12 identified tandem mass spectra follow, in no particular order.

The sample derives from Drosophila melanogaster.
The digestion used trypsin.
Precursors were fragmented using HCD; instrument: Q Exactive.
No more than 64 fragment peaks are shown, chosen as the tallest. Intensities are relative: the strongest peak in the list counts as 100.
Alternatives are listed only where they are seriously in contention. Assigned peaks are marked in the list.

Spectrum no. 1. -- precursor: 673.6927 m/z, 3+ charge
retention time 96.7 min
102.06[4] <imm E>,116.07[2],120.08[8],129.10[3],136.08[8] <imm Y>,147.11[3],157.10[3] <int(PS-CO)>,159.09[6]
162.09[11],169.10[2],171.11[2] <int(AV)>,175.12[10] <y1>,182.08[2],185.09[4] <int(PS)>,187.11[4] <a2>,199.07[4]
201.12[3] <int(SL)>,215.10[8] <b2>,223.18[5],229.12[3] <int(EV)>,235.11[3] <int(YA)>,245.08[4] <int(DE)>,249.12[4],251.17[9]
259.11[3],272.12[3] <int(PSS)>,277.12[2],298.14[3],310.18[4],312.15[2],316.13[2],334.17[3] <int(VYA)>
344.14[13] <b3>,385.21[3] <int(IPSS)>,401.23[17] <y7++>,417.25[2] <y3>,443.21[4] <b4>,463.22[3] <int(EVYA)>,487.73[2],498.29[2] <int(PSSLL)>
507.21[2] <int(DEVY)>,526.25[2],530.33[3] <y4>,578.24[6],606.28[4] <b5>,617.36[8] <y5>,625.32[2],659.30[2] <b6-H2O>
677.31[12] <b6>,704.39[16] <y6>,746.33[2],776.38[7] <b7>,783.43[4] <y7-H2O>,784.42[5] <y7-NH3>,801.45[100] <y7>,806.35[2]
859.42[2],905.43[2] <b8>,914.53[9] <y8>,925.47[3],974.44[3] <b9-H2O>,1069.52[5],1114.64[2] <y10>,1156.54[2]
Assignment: VDEVYAVESLIPSSLLER (very high, 99%)
Monoisotopic mass: 2018.0572 Da
Share of listed intensity explained: 73%
Protein: LD14127p (Polr1E, Q9VE94)
Position in protein: 192-209
Protein's organism: Drosophila melanogaster
Measured neutral mass: 2018.056 Da

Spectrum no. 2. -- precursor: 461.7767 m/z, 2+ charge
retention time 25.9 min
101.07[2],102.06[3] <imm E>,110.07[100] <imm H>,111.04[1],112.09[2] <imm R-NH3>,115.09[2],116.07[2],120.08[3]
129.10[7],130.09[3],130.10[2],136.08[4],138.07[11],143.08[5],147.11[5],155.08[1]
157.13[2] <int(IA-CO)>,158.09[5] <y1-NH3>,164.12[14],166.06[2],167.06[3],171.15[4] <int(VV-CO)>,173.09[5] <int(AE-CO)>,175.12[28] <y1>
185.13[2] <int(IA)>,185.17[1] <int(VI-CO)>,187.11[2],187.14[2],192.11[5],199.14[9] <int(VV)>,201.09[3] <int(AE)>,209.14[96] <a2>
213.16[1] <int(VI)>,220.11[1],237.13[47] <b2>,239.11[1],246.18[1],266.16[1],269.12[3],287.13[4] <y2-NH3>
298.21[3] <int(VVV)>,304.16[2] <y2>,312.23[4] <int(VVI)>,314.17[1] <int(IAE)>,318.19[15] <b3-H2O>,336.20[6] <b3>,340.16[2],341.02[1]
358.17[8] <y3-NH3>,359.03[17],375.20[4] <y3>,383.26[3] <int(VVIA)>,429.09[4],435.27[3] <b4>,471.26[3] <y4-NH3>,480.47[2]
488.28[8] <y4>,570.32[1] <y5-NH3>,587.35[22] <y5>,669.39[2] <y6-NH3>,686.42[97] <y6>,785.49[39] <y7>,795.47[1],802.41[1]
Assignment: HVVVIAER (very high, 99%)
Monoisotopic mass: 921.5396 Da
Share of listed intensity explained: 83%
Measured neutral mass: 921.539 Da

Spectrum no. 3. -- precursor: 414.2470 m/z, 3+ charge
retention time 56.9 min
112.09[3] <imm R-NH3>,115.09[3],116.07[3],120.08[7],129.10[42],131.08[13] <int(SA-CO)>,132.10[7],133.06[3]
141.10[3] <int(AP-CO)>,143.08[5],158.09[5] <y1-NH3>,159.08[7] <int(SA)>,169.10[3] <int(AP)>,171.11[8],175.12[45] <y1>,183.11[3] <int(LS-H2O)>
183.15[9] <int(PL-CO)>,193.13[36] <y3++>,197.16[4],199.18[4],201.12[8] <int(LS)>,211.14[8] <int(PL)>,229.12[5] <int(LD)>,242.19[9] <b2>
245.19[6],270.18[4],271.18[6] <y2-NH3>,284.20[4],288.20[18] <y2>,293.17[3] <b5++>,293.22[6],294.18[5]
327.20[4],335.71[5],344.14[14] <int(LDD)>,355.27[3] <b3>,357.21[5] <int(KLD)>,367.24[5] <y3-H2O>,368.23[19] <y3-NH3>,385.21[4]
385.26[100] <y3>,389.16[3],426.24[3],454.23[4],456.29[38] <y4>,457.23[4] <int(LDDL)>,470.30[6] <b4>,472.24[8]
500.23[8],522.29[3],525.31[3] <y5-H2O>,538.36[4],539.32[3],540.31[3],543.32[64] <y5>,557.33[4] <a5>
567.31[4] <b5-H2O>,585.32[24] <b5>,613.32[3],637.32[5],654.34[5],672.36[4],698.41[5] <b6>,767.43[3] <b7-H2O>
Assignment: IKLDDLSAPLR (very high, 98%)
Monoisotopic mass: 1239.7187 Da
Share of listed intensity explained: 73%
Measured neutral mass: 1239.719 Da

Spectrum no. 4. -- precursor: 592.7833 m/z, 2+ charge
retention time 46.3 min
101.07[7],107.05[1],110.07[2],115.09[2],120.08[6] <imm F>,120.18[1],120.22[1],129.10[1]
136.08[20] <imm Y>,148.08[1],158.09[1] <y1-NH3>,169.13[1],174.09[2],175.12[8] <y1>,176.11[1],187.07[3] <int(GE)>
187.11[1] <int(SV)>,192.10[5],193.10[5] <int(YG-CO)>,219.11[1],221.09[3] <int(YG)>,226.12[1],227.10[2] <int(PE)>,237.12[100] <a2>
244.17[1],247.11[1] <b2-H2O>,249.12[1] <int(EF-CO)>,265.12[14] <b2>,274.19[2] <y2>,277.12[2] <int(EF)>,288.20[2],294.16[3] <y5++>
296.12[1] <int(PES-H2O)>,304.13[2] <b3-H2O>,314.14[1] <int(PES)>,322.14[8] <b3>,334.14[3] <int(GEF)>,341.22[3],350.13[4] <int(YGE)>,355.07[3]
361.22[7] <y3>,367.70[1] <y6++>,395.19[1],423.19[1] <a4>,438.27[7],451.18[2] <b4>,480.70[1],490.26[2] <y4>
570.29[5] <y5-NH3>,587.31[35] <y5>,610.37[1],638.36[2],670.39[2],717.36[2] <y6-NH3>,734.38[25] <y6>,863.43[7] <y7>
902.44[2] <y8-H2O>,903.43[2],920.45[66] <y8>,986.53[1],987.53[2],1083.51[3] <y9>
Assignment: TYGEFPESVR (very high, 99%)
Monoisotopic mass: 1183.5510 Da
Share of listed intensity explained: 86%
Protein: Eukaryotic translation initiation factor 4C (eIF1A, Q9NJB4)
Position in protein: 105-114
Protein's organism: Drosophila melanogaster
Measured neutral mass: 1183.552 Da

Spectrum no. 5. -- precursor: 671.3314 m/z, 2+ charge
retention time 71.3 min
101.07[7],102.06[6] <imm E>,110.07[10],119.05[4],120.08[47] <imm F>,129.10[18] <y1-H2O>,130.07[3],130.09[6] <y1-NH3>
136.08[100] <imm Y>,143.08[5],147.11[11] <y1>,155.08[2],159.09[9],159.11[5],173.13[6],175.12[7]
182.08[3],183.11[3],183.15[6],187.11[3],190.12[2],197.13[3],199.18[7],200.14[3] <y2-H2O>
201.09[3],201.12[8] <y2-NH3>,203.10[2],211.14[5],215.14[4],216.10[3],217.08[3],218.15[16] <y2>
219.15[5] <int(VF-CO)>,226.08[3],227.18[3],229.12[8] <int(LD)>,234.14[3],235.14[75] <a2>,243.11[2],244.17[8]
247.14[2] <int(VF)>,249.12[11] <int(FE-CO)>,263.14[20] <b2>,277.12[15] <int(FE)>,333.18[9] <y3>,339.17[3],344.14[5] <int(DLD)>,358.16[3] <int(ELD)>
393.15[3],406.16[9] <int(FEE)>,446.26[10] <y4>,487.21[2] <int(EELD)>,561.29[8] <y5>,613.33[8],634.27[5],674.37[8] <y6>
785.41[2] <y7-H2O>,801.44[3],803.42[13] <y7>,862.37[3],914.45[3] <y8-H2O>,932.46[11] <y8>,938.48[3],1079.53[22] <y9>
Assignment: YVFEELDLDAK (very high, 99%)
Monoisotopic mass: 1340.6500 Da
Share of listed intensity explained: 75%
Protein: Putative rRNA methyltransferase (dSpb1, Q9VXK5)
Position in protein: 215-225
Protein's organism: Drosophila melanogaster
Measured neutral mass: 1340.648 Da

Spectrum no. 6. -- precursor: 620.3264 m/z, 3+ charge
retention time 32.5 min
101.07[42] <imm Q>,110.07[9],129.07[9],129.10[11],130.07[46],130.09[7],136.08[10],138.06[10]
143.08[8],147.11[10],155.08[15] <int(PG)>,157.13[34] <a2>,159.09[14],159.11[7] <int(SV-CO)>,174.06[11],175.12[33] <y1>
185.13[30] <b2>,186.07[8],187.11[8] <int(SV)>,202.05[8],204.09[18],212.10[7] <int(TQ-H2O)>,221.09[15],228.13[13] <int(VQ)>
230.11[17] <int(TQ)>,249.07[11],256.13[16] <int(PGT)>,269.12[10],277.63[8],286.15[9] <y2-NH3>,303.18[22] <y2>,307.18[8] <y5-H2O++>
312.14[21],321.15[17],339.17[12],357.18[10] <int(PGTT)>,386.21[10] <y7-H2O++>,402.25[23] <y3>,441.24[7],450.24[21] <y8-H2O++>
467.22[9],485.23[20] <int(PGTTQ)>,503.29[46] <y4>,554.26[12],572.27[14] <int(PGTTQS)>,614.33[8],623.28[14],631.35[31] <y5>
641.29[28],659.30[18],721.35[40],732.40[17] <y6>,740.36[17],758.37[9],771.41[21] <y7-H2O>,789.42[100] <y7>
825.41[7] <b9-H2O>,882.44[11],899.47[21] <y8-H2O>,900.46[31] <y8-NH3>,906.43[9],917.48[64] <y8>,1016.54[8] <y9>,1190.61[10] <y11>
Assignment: IAPGTTQSSVQGTQTVQR (very high, 99%)
Monoisotopic mass: 1857.9545 Da
Share of listed intensity explained: 61%
Protein: LD15904p (pzg, Q9VP57)
Position in protein: 216-233
Protein's organism: Drosophila melanogaster
Measured neutral mass: 1857.957 Da

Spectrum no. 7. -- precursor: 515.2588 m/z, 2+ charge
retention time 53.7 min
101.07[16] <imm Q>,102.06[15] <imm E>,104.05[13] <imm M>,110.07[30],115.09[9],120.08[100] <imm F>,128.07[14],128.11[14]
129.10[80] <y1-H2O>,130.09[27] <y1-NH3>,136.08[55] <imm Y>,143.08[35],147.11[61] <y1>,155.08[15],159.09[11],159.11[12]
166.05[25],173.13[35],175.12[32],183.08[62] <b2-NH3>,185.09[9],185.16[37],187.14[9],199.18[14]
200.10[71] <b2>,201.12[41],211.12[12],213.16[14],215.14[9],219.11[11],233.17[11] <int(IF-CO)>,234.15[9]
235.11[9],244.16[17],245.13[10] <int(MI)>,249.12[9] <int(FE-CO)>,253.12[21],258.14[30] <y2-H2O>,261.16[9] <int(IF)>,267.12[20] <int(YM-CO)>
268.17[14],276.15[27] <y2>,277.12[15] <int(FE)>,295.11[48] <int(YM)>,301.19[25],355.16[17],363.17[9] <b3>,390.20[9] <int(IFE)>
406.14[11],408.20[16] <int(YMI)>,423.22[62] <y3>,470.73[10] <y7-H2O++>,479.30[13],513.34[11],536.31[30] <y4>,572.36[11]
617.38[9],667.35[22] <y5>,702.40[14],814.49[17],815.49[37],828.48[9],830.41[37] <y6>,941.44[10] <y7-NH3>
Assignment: AQYMIFEK (very high, 99%)
Monoisotopic mass: 1028.5001 Da
Share of listed intensity explained: 58%
Protein: IGF-II mRNA-binding protein, isoform L (Imp, M9NF14)
Position in protein: 432-439
Protein's organism: Drosophila melanogaster
Measured neutral mass: 1028.503 Da

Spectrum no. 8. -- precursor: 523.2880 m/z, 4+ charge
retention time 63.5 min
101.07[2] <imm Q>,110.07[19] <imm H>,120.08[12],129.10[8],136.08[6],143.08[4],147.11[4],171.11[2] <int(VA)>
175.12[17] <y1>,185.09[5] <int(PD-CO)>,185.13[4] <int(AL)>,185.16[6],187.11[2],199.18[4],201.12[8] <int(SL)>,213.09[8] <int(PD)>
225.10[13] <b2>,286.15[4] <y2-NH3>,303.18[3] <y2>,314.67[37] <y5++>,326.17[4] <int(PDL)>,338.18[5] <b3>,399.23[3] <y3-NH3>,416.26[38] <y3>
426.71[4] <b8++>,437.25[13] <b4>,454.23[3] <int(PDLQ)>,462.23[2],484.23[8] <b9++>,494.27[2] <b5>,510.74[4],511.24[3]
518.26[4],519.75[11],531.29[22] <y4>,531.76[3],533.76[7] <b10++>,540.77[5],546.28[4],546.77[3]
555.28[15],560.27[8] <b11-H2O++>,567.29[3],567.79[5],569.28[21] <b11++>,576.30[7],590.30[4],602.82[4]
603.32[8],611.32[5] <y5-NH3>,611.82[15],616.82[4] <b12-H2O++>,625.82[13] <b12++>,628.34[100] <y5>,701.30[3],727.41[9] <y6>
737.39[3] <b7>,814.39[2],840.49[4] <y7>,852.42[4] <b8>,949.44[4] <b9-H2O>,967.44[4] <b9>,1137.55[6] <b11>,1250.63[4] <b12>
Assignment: HSLVGKDDDVALIVPDLQR (very high, 99%)
Monoisotopic mass: 2089.1168 Da
Share of listed intensity explained: 74%
Protein: Ribosomal L1 domain-containing protein CG13096 (CG13096, Q9VLK2)
Position in protein: 326-344
Protein's organism: Drosophila melanogaster
Measured neutral mass: 2089.123 Da

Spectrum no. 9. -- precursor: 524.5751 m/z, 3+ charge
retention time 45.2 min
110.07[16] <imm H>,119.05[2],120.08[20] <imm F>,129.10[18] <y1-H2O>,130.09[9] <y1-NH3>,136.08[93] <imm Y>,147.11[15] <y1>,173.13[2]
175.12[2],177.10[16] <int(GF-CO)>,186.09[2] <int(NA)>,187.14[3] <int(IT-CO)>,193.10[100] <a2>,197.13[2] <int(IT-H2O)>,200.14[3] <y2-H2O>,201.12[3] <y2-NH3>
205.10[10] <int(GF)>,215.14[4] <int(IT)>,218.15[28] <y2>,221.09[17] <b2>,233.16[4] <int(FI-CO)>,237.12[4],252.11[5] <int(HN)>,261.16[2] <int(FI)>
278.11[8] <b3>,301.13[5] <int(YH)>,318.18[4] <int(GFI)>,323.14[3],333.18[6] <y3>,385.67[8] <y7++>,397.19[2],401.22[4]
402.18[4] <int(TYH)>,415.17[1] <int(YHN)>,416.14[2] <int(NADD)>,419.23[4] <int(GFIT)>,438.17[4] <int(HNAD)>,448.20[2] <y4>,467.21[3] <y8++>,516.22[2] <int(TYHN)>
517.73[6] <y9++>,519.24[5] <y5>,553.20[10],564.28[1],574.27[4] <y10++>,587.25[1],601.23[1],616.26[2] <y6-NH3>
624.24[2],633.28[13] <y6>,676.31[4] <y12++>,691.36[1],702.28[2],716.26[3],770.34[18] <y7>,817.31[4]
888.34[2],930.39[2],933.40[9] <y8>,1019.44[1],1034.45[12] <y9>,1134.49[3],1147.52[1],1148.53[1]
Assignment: GYGFITYHNADDAK (very high, 99%)
Monoisotopic mass: 1570.7052 Da
Share of listed intensity explained: 90%
Protein: Caper, isoform A (Caper, Q9VM49)
Position in protein: 377-390
Protein's organism: Drosophila melanogaster
Measured neutral mass: 1570.703 Da

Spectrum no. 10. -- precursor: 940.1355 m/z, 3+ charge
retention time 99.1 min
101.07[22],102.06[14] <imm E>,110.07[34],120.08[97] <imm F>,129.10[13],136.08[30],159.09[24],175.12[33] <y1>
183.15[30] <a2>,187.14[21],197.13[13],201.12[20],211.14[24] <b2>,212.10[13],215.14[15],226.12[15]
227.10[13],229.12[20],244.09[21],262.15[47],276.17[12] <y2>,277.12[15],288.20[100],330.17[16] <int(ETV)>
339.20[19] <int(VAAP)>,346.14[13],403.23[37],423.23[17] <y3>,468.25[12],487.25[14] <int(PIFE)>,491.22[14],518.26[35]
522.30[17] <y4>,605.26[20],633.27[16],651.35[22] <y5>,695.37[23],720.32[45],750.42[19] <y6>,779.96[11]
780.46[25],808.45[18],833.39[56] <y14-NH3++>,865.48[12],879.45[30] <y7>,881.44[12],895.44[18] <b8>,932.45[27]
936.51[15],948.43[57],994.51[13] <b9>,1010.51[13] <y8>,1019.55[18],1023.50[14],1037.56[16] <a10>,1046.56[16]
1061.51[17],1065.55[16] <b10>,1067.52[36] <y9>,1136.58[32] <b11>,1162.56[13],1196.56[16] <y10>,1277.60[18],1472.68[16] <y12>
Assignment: LPPEETVEVAAPIFEEGMEVEVFTR (very high, 99%)
Monoisotopic mass: 2817.3783 Da
Share of listed intensity explained: 39%
Protein: Fragile X messenger ribonucleoprotein 1 homolog (Fmr1, Q9NFU0)
Position in protein: 48-72
Protein's organism: Drosophila melanogaster
Measured neutral mass: 2817.385 Da

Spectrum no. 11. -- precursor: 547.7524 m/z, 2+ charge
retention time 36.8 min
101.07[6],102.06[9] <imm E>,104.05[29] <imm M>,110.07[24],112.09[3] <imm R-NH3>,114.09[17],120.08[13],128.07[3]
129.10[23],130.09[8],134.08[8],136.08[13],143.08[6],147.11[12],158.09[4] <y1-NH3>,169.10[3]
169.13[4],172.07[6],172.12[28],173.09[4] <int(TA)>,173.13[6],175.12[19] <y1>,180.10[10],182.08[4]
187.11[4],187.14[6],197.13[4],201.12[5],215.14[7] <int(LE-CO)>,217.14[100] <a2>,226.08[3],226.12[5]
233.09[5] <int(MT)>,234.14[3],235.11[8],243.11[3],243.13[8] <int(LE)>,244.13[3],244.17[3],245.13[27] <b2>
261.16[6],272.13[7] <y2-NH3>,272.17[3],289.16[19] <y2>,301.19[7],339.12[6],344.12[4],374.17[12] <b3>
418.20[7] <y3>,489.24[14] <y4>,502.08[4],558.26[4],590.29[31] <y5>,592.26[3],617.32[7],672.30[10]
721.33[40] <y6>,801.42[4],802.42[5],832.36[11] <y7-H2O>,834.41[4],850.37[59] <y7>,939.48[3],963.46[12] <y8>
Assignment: MLEMTAENR (very high, 99%)
Monoisotopic mass: 1093.4896 Da
Share of listed intensity explained: 58%
Protein: Protein panoramix (Panx, Q9W2H9)
Position in protein: 194-202
Protein's organism: Drosophila melanogaster
Measured neutral mass: 1093.490 Da

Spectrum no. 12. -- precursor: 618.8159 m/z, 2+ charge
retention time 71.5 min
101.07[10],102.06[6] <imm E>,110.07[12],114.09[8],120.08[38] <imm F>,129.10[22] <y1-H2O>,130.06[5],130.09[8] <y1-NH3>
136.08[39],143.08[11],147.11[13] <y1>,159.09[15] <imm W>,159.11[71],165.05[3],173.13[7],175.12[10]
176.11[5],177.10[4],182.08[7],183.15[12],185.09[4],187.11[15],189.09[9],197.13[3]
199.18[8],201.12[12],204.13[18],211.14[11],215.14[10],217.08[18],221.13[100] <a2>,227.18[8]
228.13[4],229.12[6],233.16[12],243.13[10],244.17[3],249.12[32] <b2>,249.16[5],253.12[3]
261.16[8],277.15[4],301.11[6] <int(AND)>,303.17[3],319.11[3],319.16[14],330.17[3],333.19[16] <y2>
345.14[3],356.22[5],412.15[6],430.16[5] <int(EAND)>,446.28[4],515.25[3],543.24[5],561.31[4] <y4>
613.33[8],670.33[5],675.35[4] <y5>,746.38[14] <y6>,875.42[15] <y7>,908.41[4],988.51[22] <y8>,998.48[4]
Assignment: TFLEANDLWK (very high, 99%)
Monoisotopic mass: 1235.6186 Da
Share of listed intensity explained: 42%
Measured neutral mass: 1235.617 Da